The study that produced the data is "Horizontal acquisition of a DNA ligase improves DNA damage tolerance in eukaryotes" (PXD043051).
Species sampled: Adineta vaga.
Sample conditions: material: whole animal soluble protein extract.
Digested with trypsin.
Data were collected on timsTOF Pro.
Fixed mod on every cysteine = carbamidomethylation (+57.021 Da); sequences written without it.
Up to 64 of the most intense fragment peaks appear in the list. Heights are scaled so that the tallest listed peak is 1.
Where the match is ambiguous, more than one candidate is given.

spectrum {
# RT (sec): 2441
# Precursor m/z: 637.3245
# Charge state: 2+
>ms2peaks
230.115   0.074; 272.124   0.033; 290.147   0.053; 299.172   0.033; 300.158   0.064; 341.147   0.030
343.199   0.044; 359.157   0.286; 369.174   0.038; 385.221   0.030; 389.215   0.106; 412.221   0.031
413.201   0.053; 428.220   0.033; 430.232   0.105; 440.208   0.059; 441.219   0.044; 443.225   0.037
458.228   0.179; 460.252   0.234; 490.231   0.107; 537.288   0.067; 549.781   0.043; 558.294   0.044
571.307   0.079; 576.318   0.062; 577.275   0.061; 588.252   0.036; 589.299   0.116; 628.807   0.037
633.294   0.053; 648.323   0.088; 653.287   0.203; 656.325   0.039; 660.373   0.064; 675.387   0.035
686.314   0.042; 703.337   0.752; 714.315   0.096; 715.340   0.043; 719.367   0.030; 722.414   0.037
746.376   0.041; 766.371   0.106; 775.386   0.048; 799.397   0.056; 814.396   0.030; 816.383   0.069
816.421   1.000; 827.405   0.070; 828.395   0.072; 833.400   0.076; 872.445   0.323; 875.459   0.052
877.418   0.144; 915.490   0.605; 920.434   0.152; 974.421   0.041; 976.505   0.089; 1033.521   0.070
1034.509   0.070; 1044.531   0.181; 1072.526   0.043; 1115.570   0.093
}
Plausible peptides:
- SAAT(fo)VLNEAVDR | 0.90
Modifications: formylation on T4; Formula: C52H88N16O21; Precursor error: +2.7 ppm; Matched intensity: 60%
Peak annotations: [(816.421, "y(7)"), (703.337, "y(6)"), (915.490, "y(8)"), (359.157, "b(4)"), (460.252, "y(4)"), (1044.531, "y(9)"), (458.228, "b(5)"), (589.299, "y(5)"), (389.215, "y(3)"), (430.232, "a(5)"), (1115.570, "y(10)"), (571.307, "b(6)"), (230.115, "b(3)"), (300.158, "int. AT(fo)V"), (799.397, "y(7)-NH3"), (290.147, "y(2)"), (558.294, "y(10)++"), (549.781, "y(10)-NH3++"), (686.314, "y(6)-NH3"), (628.807, "precursor-NH3++"), (443.225, "y(4)-NH3"), (272.124, "int. AAT(fo)"), (814.396, "b(8)"), (341.147, "b(4)-H2O")]